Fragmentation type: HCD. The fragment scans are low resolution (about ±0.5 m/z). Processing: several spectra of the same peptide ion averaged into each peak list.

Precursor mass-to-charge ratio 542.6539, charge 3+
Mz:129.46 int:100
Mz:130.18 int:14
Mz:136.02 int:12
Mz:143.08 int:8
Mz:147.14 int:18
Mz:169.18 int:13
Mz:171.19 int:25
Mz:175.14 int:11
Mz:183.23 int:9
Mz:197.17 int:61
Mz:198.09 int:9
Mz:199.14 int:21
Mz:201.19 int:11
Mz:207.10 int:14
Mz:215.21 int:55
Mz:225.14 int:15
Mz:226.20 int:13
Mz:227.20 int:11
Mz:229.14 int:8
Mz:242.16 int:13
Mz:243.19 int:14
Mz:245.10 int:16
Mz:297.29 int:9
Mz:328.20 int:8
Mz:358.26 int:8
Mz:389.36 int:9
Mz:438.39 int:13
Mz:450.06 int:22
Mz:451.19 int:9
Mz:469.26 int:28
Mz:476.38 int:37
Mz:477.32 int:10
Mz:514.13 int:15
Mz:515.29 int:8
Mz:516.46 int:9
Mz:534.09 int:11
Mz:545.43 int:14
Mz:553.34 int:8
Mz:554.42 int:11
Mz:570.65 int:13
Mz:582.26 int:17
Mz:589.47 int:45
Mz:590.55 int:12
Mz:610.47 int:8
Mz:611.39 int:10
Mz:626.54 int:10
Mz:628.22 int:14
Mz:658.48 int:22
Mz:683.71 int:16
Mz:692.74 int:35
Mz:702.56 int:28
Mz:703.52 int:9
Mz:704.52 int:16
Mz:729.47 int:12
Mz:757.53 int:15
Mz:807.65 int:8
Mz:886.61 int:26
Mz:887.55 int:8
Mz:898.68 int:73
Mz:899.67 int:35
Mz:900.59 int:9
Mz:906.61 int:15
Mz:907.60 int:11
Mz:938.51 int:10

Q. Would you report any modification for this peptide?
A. No, nothing to report.

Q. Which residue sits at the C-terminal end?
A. K = lysine.

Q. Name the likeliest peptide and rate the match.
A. EIEDLKPVLLSNKK
Assignment confidence: very strong, 99%
Not ruled out: n/a

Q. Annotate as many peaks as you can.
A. 898.68 (y8+), 215.21 (a2+), 589.47 (y5+), 476.38 (y4+), 899.67 (y8+ iso1), 692.74 (y12++), 469.26 (b4-H2O+), 702.56 (y6+), 450.06 (y8++), 147.14 (y1+), 906.61 (b8-H2O+), 514.13 (y9++), 243.19 (b2+), 130.18 (y1-NH3+), 628.22 (y11++), 570.65 (y10++), 590.55 (y5+ iso1), 907.60 (b8-H2O+ iso1), 477.32 (y4+ iso1), 703.52 (y6+ iso1), 389.36 (y3+), 610.47 (b11-H2O++)

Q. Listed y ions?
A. y1, y3, y4, y5, y6, y8, y9, y10, y11 and y12.

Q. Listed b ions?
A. b2.

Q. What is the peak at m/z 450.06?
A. mz=450.06; ion=y8++; description=the last 8 residues (PVLLSNKK), charge 2+